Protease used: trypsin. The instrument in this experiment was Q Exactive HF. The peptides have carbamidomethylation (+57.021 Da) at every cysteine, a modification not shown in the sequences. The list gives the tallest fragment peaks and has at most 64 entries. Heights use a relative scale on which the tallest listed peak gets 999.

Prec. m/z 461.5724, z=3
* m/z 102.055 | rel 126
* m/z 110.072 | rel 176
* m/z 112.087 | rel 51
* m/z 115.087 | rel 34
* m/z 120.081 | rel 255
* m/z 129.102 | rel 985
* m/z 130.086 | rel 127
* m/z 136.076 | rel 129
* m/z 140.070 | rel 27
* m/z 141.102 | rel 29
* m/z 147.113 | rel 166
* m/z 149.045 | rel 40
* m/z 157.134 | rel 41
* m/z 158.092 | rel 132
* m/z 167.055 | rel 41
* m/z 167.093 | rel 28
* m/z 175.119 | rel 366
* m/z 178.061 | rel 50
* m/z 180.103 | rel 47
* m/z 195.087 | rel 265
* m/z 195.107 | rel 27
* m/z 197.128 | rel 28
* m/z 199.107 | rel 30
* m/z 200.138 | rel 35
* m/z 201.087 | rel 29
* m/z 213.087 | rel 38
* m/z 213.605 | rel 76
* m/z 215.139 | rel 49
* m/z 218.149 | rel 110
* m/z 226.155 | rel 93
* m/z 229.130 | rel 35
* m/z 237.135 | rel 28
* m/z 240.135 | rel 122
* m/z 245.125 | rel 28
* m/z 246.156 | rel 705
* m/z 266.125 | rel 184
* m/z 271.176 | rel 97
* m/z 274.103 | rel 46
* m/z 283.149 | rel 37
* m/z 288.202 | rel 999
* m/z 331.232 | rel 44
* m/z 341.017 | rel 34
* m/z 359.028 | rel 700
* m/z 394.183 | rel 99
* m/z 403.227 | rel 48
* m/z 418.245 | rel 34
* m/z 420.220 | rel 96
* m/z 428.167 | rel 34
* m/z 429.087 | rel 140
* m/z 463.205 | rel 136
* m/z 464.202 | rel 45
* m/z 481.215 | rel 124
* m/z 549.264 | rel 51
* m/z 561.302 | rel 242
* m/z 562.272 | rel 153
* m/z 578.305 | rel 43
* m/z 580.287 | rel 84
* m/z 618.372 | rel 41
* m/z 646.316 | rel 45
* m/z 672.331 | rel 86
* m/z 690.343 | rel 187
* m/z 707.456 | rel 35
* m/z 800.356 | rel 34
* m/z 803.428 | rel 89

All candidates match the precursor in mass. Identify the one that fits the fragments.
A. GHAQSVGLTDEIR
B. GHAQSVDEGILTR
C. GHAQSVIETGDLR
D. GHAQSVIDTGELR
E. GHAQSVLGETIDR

Candidate C. Matching b and y ions: 8 for A, 7 for B, 11 for C, 9 for D and 9 for E.

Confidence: 0.99
Peak labels: y1 (175.119), y2 (288.202), y3 (403.227), y5 (561.302), y6 (690.343), y7 (803.428), b2 (195.087), b3 (266.125), b4 (394.183), b5 (481.215), b6 (580.287), y1-17 (158.092), y2-17 (271.176), y6-18 (672.331), b5-18 (463.205), b6-18 (562.272), a2 (167.093), internal TGD (274.103), immonium E (102.055), immonium H (110.072), immonium R-17 (112.087)